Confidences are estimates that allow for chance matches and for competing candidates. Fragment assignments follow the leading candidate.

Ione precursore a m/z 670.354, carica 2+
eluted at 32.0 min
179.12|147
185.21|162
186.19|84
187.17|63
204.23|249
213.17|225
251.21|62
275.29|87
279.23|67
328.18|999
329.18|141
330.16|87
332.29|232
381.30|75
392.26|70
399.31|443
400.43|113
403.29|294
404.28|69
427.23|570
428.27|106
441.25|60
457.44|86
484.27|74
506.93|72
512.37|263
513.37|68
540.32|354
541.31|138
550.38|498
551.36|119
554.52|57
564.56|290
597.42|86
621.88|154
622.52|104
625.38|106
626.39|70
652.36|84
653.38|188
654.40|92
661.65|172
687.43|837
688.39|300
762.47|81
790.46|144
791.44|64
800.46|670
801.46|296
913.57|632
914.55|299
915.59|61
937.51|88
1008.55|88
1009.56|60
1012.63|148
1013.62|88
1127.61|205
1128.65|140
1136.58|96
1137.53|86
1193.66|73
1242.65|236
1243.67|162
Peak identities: 204.23 is y2, 275.29 is y3, 332.29 is y4, 403.29 is y5, 550.38 is y6, 687.43 is y7, 800.46 is y8, 913.57 is y9, 457.44 is y9²⁺, 1012.63 is y10, 506.93 is y10²⁺, 1127.61 is y11, 564.56 is y11²⁺, 1242.65 is y12, 621.88 is y12²⁺, 213.17 is b2, 328.18 is b3, 427.23 is b4, 540.32 is b5, 653.38 is b6, 790.46 is b7, 937.51 is b8, 1008.55 is b9, 1136.58 is b11, 1193.66 is b12, 597.42 is b12²⁺, 185.21 is a2, 399.31 is a4, 512.37 is a5, 625.38 is a6, 762.47 is a7, 661.65 is precursor-H2O²⁺, 404.28 is y5 isotope, 428.27 is b4 isotope, 541.31 is b5 isotope, 551.36 is y6 isotope, 654.40 is b6 isotope, 688.39 is y7 isotope, 791.44 is b7 isotope, 801.46 is y8 isotope, 914.55 is y9 isotope, 1009.56 is b9 isotope, 1013.62 is y10 isotope, 1128.65 is y11 isotope, 1137.53 is b11 isotope, 1243.67 is y12 isotope
Leading candidate: PDDVLLHFAGAGK (confident, 99%)
Elemental formula: C61H94N16O18
Monoisotopic mass: 1338.6932 Da
Explained intensity: 88%
Observed mass: 1338.693 Da
Cleavage: one end was not made by the enzyme
Residues the ladder does not order: none

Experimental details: Protein cleavage by trypsin. MS/MS on Orbitrap Fusion Lumos, fragmentation by HCD. The fragment scans are low resolution (about ±0.5 m/z).